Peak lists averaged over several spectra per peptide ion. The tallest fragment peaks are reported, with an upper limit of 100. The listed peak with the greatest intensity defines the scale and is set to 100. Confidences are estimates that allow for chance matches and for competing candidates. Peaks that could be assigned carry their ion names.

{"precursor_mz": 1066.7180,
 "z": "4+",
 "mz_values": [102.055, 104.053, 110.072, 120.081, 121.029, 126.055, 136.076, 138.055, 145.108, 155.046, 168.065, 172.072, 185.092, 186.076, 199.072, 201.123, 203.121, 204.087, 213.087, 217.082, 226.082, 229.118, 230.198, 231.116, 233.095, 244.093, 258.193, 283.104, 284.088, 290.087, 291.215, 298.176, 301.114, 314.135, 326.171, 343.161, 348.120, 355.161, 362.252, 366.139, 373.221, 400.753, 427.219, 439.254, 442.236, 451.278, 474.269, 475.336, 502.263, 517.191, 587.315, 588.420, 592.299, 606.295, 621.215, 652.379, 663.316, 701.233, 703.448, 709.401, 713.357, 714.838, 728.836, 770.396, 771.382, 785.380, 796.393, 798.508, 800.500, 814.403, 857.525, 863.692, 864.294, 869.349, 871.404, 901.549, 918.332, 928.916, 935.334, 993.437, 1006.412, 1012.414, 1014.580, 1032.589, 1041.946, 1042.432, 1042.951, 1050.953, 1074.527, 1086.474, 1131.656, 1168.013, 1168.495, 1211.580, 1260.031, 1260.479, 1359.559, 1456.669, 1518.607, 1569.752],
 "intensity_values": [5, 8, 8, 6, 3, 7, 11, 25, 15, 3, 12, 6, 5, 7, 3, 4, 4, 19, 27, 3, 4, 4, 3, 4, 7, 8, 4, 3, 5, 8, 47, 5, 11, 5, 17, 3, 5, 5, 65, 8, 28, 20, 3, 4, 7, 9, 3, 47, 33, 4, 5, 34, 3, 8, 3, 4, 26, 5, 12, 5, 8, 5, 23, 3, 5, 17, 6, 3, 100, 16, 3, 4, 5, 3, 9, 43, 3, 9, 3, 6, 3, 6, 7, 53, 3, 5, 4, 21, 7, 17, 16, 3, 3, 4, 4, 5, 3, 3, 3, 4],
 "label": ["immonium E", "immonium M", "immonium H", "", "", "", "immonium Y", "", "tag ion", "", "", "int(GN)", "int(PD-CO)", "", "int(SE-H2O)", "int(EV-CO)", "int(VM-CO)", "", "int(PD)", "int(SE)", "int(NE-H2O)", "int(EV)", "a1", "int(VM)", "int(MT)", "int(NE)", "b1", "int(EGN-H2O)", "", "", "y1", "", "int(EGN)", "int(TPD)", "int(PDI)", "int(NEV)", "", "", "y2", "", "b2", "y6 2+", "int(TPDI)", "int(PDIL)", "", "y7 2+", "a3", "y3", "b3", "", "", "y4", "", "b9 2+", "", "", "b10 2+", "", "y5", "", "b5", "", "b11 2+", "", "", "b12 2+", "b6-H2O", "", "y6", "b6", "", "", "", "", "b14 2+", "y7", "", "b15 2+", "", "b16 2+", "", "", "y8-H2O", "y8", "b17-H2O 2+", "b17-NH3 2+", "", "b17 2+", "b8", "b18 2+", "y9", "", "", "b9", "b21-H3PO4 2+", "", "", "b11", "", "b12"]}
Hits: {"(itraq4)-IDEPNTPYHNMIGDDEDAYS(ph)DSEGNEVMTPDILAK(itraq4)": "about even, 50%", "(itraq4)-IDEPNTPYHNMIGDDEDAYSDS(ph)EGNEVMTPDILAK(itraq4)": "about even, 40%", "(itraq4)-IDEPNTPYHNMIGDDEDAY(ph)SDSEGNEVMTPDILAK(itraq4)": "less likely, 5%"}

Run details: Species sampled: Mus musculus. Peptide fragmentation: HCD.